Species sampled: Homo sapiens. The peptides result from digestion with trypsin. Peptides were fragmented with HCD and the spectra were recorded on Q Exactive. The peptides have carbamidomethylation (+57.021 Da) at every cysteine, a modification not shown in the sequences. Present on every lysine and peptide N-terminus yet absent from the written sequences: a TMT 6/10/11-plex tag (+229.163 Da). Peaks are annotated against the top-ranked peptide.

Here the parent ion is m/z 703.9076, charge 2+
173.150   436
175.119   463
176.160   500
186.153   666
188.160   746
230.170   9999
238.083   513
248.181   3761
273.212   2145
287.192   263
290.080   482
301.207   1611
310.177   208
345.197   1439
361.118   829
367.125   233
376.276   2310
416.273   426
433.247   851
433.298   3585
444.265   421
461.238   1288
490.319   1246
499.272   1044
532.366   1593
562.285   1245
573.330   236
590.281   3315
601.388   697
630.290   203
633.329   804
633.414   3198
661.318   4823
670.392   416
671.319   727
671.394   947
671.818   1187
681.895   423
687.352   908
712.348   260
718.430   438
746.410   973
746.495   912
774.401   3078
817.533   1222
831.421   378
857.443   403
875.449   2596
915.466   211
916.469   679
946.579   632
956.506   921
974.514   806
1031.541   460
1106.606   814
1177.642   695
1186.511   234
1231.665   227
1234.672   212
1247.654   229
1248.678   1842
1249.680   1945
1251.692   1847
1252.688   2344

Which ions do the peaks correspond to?
376.276	y_1
433.298	y_2
532.366	y_3
633.414	y_4
746.495	y_5
817.533	y_6
946.579	y_7
1106.606	y_8
301.207	b_1
461.238	b_2
590.281	b_3
661.318	b_4
774.401	b_5
875.449	b_6
974.514	b_7
1031.541	b_8
416.273	y_2-NH3
857.443	b_6-H2O
956.506	b_7-H2O
273.212	a_1
433.247	a_2
562.285	a_3
746.410	a_5
290.080	int. CE
361.118	int. CEA
230.170	tag ion

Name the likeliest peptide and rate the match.
ACEAITVGK (almost certain)

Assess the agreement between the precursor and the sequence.
Against the calculated m/z of 703.9075, the error is +0.1 ppm.

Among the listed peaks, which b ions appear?
b1, b2, b3, b4, b5, b6, b7 and b8.

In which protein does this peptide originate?
Guanine nucleotide-binding protein-like 1 (GNL1, P36915), residues 293 to 301.

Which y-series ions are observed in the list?
y1, y2, y3, y4, y5, y6, y7 and y8.